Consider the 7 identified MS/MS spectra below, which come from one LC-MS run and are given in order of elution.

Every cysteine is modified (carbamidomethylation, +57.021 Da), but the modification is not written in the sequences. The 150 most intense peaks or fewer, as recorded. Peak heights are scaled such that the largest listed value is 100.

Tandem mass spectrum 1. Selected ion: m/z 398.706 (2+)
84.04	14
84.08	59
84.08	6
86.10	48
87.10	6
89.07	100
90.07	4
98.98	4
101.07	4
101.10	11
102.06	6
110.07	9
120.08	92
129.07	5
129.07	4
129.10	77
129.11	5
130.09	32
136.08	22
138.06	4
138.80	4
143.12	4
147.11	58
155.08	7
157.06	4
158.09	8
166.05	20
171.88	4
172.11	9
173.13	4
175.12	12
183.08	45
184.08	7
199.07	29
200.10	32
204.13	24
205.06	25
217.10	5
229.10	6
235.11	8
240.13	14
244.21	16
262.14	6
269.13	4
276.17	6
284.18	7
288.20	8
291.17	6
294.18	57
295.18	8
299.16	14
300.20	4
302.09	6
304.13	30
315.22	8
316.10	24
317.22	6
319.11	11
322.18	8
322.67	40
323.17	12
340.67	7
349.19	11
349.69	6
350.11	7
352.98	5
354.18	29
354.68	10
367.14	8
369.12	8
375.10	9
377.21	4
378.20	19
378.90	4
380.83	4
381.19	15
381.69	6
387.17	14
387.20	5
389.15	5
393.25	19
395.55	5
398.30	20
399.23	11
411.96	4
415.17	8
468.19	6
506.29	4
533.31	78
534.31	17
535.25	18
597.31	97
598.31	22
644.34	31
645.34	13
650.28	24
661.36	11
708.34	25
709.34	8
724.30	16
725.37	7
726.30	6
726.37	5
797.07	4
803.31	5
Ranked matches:
- AQGM[+15.9949]VFK (confidence 0.99)
Source protein: 40S ribosomal protein S3 (EHI_146340, C4LT02) | Protein positions: 161-167
Peak labels: 597.31 is y5; 120.08 is imm. F; 533.31 is y5-CH4SO; 129.10 is y1-H2O; 84.08 is imm. K-NH3; 147.11 is y1; 294.18 is y2; 183.08 is b2-NH3; 200.10 is b2; 130.09 is y1-NH3; 304.13 is internal-GM[+15.9949]V; 708.34 is y6-NH3; 598.31 is y5 iso1; 393.25 is y3; 534.31 is y5-CH4SO iso1; 84.04 is imm. Q-NH3; 661.36 is y6-CH4SO; 172.11 is a2; 295.18 is y2 iso1; 709.34 is y6-NH3 iso1; 725.37 is y6; 184.08 is b2-NH3 iso1; 276.17 is y2-H2O; 726.37 is y6 iso1; 101.07 is imm. Q

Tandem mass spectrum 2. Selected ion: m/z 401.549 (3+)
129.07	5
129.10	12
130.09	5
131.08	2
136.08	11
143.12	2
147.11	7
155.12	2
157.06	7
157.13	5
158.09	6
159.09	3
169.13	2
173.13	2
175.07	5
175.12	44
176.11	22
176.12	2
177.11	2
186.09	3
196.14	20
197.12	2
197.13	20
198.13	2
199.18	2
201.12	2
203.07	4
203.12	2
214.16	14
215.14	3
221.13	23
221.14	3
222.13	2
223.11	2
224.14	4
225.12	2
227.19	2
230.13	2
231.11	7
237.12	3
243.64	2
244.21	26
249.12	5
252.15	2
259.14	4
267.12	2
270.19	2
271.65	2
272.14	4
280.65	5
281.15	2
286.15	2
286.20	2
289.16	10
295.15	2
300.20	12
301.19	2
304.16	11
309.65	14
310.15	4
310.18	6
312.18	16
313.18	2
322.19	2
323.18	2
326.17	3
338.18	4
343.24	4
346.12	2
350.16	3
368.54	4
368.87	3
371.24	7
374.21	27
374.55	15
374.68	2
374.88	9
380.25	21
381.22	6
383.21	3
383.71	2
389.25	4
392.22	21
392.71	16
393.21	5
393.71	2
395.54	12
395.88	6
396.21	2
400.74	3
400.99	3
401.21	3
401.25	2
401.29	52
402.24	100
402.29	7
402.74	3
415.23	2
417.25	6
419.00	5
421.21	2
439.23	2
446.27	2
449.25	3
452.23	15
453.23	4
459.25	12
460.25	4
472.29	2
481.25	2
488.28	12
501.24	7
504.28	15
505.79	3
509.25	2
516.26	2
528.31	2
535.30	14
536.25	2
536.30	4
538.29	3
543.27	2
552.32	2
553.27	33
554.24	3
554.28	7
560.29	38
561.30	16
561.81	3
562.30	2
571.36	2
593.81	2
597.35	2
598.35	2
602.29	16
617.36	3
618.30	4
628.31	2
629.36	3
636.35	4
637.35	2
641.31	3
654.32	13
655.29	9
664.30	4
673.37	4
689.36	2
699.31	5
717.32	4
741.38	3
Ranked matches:
- QLRPGM[+15.9949]SLER (confidence 0.90)
Source protein: Oxysterol binding protein, putative (EHI_074110, C4M300) | Protein positions: 49-58
Peak labels: 175.12 is y1; 380.25 is b3-H2O; 504.28 is y4; 214.16 is a2; 535.30 is b5-NH3; 395.54 is p-H2O 3+; 304.16 is y2; 381.22 is b3-NH3; 417.25 is y3; 395.88 is p-H2O 3+ iso1; 158.09 is y1-NH3; 224.14 is b2-H2O; 536.30 is b5-NH3 iso1; 449.25 is y8-CH4SO 2+; 396.21 is p-H2O 3+ iso2; 286.15 is y2-H2O; 225.12 is b2-NH3; 481.25 is y8 2+; 176.12 is y1 iso1; 243.64 is y4-H2O 2+; 552.32 is b5
Apparently also in the isolation window: FTTYGGR (2+, m/z 401.20): 249.12 is b2; 289.16 is y3; 452.23 is y4; 553.27 is y5; 654.32 is y6

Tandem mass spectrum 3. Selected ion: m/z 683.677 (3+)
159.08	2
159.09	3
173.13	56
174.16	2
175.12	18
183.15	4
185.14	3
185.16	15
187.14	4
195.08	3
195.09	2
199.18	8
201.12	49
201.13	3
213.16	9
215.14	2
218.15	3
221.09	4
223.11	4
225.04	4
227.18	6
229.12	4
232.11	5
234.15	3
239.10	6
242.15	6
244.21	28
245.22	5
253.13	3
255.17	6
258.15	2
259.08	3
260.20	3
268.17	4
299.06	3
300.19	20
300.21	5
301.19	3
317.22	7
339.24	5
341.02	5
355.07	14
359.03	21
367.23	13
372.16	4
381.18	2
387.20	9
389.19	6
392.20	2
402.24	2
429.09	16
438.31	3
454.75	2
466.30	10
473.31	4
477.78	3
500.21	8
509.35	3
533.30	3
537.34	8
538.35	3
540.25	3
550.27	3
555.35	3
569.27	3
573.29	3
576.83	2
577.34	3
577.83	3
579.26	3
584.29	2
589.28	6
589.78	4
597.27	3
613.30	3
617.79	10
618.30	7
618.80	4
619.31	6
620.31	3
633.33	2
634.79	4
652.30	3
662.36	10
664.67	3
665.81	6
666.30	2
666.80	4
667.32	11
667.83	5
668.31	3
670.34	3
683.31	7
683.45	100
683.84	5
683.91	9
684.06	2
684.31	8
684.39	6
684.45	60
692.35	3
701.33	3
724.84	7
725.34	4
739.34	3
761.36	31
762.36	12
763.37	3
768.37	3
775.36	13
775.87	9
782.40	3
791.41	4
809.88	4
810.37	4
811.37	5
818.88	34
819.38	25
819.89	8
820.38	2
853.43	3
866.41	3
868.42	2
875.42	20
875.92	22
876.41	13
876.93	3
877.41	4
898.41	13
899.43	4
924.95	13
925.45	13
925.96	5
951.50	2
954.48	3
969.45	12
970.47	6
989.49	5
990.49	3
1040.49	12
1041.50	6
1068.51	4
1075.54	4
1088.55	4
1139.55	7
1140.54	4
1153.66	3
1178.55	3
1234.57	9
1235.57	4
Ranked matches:
- SIVLSTDVGHAAHPNYPDR (confidence 0.99)
Source protein: aspartyl aminopeptidase (EHI_021340, C4M049) | Protein positions: 301-319
Peak labels: 173.13 is a2; 201.12 is b2; 818.88 is y15 2+; 761.36 is y6; 819.38 is y15 2+ iso1; 875.92 is y16 2+ iso1; 300.19 is b3; 875.42 is y16 2+; 175.12 is y1; 185.16 is internal-IV-CO; 925.45 is y17 2+ iso1; 898.41 is y7; 876.41 is y16 2+ iso2; 775.36 is y14 2+; 924.95 is y17 2+; 762.36 is y6 iso1; 969.45 is y8; 1040.49 is y9; 667.32 is y12 2+; 617.79 is y11 2+; 1234.57 is y11; 213.16 is internal-IV; 775.87 is y14 2+ iso1; 387.20 is y3; 819.89 is y15 2+ iso2; 724.84 is y13 2+; 589.28 is y10 2+; 1041.50 is y9 iso1; 925.96 is y17 2+ iso2; 667.83 is y12 2+ iso1; 810.37 is y15-NH3 2+; 589.78 is y10 2+ iso1; 725.34 is y13 2+ iso1; 1235.57 is y11 iso1; 899.43 is y7 iso1; 809.88 is y15-H2O 2+; 301.19 is b3 iso1; 550.27 is y4; 866.41 is y16-H2O 2+; 381.18 is y6 2+; 820.38 is y15 2+ iso3; 195.09 is internal-GH

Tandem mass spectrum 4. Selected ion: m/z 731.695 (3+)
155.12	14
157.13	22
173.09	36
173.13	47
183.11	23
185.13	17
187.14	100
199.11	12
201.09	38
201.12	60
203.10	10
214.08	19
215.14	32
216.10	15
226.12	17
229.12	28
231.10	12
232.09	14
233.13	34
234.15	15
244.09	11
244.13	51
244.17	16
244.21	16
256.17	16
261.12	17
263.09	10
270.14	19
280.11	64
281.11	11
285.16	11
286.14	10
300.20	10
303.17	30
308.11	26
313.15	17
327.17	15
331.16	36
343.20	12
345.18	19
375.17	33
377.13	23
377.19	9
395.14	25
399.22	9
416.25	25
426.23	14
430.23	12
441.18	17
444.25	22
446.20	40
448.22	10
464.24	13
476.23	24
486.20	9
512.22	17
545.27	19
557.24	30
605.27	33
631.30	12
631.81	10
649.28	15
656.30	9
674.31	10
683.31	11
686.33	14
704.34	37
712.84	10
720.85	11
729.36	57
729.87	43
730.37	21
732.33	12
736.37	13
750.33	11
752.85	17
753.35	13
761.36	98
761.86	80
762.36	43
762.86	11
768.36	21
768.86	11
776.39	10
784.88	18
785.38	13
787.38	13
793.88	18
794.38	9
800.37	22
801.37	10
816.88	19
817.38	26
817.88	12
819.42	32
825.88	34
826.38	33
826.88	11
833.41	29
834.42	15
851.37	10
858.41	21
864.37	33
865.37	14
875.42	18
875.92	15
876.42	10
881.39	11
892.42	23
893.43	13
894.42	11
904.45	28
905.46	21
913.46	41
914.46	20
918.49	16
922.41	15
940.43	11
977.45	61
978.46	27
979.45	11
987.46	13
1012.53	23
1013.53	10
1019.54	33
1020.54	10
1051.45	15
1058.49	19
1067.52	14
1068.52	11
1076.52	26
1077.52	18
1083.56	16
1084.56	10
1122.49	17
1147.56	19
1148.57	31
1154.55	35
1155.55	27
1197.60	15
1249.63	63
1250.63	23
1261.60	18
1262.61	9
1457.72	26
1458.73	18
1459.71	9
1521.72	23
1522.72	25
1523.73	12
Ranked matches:
- LSSGVVEPYNAVLNTHAM[+15.9949]M[+15.9949]K (confidence 0.99)
Peak labels: 761.36 is y13 2+; 761.86 is y13 2+ iso1; 977.45 is y8; 201.12 is b2; 729.36 is y13-CH4SO 2+; 244.13 is internal-SGV; 173.13 is a2; 729.87 is y13-CH4SO 2+ iso1; 762.36 is y13 2+ iso2; 913.46 is y8-CH4SO; 446.20 is internal-PYNA; 331.16 is internal-SSGV; 825.88 is y14 2+; 864.37 is y7; 826.38 is y14 2+ iso1; 375.17 is internal-PYN; 978.46 is y8 iso1; 1076.52 is y9; 1457.72 is y13-CH4SO; 817.38 is y14-H2O 2+ iso1; 416.25 is a5; 1522.72 is y13 iso1; 1521.72 is y13; 183.11 is b2-H2O; 1012.53 is y9-CH4SO; 800.37 is y7-CH4SO; 444.25 is b5; 730.37 is y13-CH4SO 2+ iso2; 914.46 is y8-CH4SO iso1; 1147.56 is y10; 270.14 is b3-H2O; 545.27 is internal-PYNAV; 214.08 is internal-SSG-H2O; 816.88 is y14-H2O 2+; 345.18 is b4; 1261.60 is y11; 875.42 is y15 2+; 1458.73 is y13-CH4SO iso1; 1077.52 is y9 iso1; 752.85 is y13-NH3 2+; 226.12 is internal-SGV-H2O; 512.22 is y4; 441.18 is y3; 256.17 is internal-GVV; 1083.56 is y10-CH4SO; 327.17 is b4-H2O; 875.92 is y15 2+ iso1; 1197.60 is y11-CH4SO; 649.28 is y5; 865.37 is y7 iso1; 686.33 is y6-CH4SO; 232.09 is internal-SSG; 426.23 is b5-H2O; 753.35 is y13-NH3 2+ iso1; 631.30 is y11 2+; 343.20 is internal-SGVV; 1523.73 is y13 iso2; 817.88 is y14-H2O 2+ iso2; 750.33 is y6; 285.16 is internal-NAV; 826.88 is y14 2+ iso2; 979.45 is y8 iso2; 762.86 is y13 2+ iso3; 631.81 is y11 2+ iso1; 876.42 is y15 2+ iso2; 448.22 is y4-CH4SO; 1084.56 is y10-CH4SO iso1; 801.37 is y7-CH4SO iso1; 1013.53 is y9-CH4SO iso1; 712.84 is y12 2+; 377.19 is y3-CH4SO; 1262.61 is y11 iso1

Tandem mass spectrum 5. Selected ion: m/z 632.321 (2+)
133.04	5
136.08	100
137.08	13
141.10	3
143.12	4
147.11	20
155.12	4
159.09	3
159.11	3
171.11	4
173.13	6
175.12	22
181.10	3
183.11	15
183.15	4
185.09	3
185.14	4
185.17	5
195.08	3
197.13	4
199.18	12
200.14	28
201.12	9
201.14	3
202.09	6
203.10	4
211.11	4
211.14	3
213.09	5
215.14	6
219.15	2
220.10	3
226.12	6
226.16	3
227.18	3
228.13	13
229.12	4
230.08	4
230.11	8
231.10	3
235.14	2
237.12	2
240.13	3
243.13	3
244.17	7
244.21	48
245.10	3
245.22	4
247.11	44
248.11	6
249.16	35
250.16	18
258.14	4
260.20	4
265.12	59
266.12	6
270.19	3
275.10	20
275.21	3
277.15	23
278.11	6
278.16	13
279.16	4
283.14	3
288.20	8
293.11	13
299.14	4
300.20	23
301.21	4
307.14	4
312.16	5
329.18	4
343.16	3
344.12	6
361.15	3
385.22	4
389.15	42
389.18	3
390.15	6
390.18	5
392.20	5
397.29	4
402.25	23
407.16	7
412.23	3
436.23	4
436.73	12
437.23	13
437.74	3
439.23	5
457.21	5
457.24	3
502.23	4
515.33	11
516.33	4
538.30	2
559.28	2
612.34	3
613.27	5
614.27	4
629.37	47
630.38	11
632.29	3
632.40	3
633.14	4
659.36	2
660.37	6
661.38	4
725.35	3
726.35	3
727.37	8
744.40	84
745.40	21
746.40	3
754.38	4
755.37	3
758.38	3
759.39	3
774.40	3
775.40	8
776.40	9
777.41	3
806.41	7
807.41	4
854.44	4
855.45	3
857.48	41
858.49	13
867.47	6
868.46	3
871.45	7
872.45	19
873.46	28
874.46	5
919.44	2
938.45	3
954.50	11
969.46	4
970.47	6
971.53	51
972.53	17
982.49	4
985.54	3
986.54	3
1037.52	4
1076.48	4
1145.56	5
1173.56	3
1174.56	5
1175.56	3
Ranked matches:
- EYNLDNINIR (confidence 0.99)
Source protein: Elongation factor-1alpha, putative (EHI_044230, C4M785) | Protein positions: 301-310
Peak labels: 136.08 is imm. Y; 744.40 is y6; 265.12 is a2; 971.53 is y8; 629.37 is y5; 389.15 is b3-H2O; 857.48 is y7; 402.25 is y3; 175.12 is y1; 745.40 is y6 iso1; 275.10 is b2-H2O; 972.53 is y8 iso1; 858.49 is y7 iso1; 137.08 is imm. Y iso1; 293.11 is b2; 515.33 is y4; 630.38 is y5 iso1; 954.50 is y8-NH3; 201.12 is internal-LD-CO; 727.37 is y6-NH3; 288.20 is y2; 407.16 is b3; 278.11 is internal-YN; 266.12 is a2 iso1; 390.15 is b3-H2O iso1; 457.21 is internal-NLDN; 516.33 is y4 iso1; 230.08 is internal-DN; 385.22 is y3-NH3; 229.12 is internal-LD; 502.23 is b4-H2O; 746.40 is y6 iso2; 343.16 is internal-NLD; 612.34 is y5-NH3; 270.19 is y2-H2O
Apparently also in the isolation window: QVTQVYGFYEECIKK (3+, m/z 631.31): 147.11 is y1; 228.13 is b2; 275.21 is y2; 329.18 is b3; 806.41 is y6; 969.46 is y7; 1173.56 is y9

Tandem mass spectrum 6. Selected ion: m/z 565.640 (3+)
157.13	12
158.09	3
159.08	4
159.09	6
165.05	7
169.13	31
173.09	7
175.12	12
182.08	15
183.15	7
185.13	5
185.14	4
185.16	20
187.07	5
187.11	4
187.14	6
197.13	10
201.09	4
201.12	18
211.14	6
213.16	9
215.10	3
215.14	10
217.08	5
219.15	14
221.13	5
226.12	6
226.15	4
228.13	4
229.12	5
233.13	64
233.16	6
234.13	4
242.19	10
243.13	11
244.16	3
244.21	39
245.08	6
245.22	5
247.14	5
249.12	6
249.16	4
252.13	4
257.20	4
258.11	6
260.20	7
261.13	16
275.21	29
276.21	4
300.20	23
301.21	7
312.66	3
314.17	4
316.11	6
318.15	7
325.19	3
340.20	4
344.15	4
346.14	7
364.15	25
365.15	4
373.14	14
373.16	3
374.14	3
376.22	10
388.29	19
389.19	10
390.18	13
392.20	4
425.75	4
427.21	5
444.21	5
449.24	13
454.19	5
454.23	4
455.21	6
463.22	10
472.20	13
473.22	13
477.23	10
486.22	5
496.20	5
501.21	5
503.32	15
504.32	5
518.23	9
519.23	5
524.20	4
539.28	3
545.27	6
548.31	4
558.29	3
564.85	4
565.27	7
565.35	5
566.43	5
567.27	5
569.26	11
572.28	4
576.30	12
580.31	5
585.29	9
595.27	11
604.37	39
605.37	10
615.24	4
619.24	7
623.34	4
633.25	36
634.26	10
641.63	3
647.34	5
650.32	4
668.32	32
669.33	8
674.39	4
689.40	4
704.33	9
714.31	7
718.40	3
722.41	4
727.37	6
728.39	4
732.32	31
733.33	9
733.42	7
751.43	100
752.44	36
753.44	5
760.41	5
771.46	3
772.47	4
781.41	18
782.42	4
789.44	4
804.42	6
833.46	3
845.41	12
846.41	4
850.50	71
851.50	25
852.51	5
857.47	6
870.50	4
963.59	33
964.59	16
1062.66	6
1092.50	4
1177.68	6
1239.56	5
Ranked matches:
- M[+15.9949]IGAEDVLVFTDIKK (confidence 0.99)
Source protein: Uncharacterized protein (EHI_151380, C4LSI0) | Protein positions: 147-161
Peak labels: 751.43 is y6; 850.50 is y7; 233.13 is a2; 604.37 is y5; 633.25 is b6; 752.44 is y6 iso1; 963.59 is y8; 668.32 is b7-CH4SO; 732.32 is b7; 275.21 is y2; 851.50 is y7 iso1; 364.15 is internal-FTD; 185.16 is internal-VL-CO; 388.29 is y3; 781.41 is b8-CH4SO; 201.12 is internal-DI-CO; 964.59 is y8 iso1; 261.13 is b2; 503.32 is y4; 373.14 is internal-GAED; 219.15 is internal-VF-CO; 845.41 is b8; 569.26 is b6-CH4SO; 634.26 is b6 iso1; 389.19 is b4; 242.19 is internal-IK; 605.37 is y5 iso1; 376.22 is y6 2+; 463.22 is internal-VFTD; 197.13 is b2-CH4SO; 477.23 is internal-FTDI; 733.33 is b7 iso1; 704.33 is a7; 213.16 is internal-VL; 518.23 is b5; 669.33 is b7-CH4SO iso1; 733.42 is y6-H2O; 714.31 is b7-H2O; 173.09 is internal-AE-CO; 346.14 is internal-FTD-H2O; 318.15 is b3; 249.12 is internal-FT; 258.11 is internal-GAE; 245.08 is internal-ED; 1062.66 is y9; 316.11 is internal-AED; 1177.68 is y10; 229.12 is internal-DI; 519.23 is b5 iso1; 221.13 is internal-FT-CO; 753.44 is y6 iso2; 852.51 is y7 iso2; 247.14 is internal-VF; 504.32 is y4 iso1; 217.08 is internal-TD; 257.20 is y2-H2O; 344.15 is internal-EDV; 365.15 is internal-FTD iso1; 234.13 is a2 iso1; 454.23 is b5-CH4SO; 782.42 is b8-CH4SO iso1; 846.41 is b8 iso1; 615.24 is b6-H2O; 201.09 is internal-AE; 276.21 is y2 iso1; 425.75 is y7 2+; 187.11 is internal-DV-CO; 325.19 is b4-CH4SO; 374.14 is internal-GAED iso1; 215.10 is internal-DV

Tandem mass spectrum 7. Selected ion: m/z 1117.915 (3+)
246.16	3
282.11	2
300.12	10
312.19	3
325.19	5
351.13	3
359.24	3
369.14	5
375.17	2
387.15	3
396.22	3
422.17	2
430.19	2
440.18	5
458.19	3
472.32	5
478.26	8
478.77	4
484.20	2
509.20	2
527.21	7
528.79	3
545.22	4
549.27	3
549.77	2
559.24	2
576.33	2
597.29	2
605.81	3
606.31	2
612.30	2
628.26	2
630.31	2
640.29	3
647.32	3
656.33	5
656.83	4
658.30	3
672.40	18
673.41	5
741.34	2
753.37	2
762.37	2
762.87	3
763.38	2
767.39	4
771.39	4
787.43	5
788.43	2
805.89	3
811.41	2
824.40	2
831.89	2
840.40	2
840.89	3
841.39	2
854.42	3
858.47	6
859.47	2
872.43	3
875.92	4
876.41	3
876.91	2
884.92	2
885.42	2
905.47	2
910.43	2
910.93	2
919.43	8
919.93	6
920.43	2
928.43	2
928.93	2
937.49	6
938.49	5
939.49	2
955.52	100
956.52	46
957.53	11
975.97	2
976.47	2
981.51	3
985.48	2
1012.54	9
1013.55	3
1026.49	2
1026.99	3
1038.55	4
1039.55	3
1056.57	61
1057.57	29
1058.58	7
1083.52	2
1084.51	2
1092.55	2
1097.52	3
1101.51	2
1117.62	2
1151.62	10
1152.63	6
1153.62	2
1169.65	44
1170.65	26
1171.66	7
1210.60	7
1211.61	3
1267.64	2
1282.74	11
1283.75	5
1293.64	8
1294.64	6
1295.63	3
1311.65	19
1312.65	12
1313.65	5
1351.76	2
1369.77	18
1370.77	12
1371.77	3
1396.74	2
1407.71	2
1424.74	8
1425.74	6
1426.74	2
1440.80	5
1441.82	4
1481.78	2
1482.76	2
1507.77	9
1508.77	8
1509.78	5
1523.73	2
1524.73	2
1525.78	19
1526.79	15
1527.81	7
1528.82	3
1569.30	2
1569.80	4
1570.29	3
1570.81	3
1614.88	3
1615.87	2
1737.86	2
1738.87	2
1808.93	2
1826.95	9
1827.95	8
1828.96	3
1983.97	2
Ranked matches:
- TLPINASFHGICLTPDSSASLLTPADAEIIAR (confidence 0.99)
Source protein: 18S rRNA aminocarboxypropyltransferase (EHI_100490, C4M0T7) | Protein positions: 35-66
Peak labels: 955.52 is y9; 1056.57 is y10; 956.52 is y9 iso1; 1169.65 is y11; 1057.57 is y10 iso1; 1170.65 is y11 iso1; 1311.65 is b12; 1525.78 is b14; 1369.77 is y13; 672.40 is y6; 1526.79 is b14 iso1; 1312.65 is b12 iso1; 1370.77 is y13 iso1; 1282.74 is y12; 957.53 is y9 iso2; 300.12 is internal-PDS; 1151.62 is b11; 1507.77 is b14-H2O; 1826.95 is y18; 1293.64 is b12-H2O; 1508.77 is b14-H2O iso1; 1424.74 is b13; 1827.95 is y18 iso1; 478.26 is y9 2+; 1171.66 is y11 iso2; 1058.58 is y10 iso2; 1425.74 is b13 iso1; 858.47 is y8; 1152.63 is b11 iso1; 1294.64 is b12-H2O iso1; 673.41 is y6 iso1; 325.19 is internal-PIN; 1440.80 is y14; 472.32 is y4; 787.43 is y7; 1509.78 is b14-H2O iso2; 656.33 is b12 2+; 1313.65 is b12 iso2; 1569.80 is y30 2+ iso1; 478.77 is y9 2+ iso1; 656.83 is b12 2+ iso1; 545.22 is internal-PDSSAS; 1441.82 is y14 iso1; 528.79 is y10 2+; 981.51 is b9; 458.19 is internal-PDSSA; 647.32 is b12-H2O 2+; 396.22 is internal-PINA; 1614.88 is y16; 1828.96 is y18 iso2; 1371.77 is y13 iso2; 359.24 is y3; 1570.29 is y30 2+ iso2; 246.16 is y2; 1570.81 is y30 2+ iso3; 387.15 is internal-PDSS; 1026.99 is b20-NH3 2+; 312.19 is b3; 1295.63 is b12-H2O iso2; 597.29 is internal-PADAEI; 484.20 is internal-PADAE; 282.11 is internal-PDS-H2O; 375.17 is internal-CLT; 1351.76 is y13-H2O; 1569.30 is y30 2+; 1738.87 is b16 iso1; 1083.52 is b21-NH3 2+; 905.47 is y18-NH3 2+; 1396.74 is a13; 1426.74 is b13 iso2; 859.47 is y8 iso1; 1737.86 is b16; 1092.55 is y21-NH3 2+; 1615.87 is y16 iso1; 576.33 is y11-H2O 2+; 788.43 is y7 iso1; 1808.93 is y18-H2O; 1407.71 is b13-NH3; 1026.49 is b20-H2O 2+

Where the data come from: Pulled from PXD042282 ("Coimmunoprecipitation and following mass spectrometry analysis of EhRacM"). organism=Entamoeba histolytica HM-1:IMSS. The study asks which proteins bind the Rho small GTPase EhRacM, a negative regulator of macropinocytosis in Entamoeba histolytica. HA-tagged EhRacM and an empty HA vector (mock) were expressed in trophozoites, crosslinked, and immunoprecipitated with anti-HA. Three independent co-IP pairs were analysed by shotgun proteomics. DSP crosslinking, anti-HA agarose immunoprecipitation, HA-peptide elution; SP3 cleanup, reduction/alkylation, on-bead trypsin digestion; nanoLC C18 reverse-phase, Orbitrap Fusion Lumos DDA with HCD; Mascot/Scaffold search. Conditions of this sample: strain: HM-1:IMSS; material: trophozoites; genotype: HA-EhRacM overexpression; treatment: DSP crosslinking; medium: BIS medium; extract: anti-HA co-immunoprecipitation eluate. The proteins underwent trypsin digestion. Spectra from Orbitrap Fusion Lumos.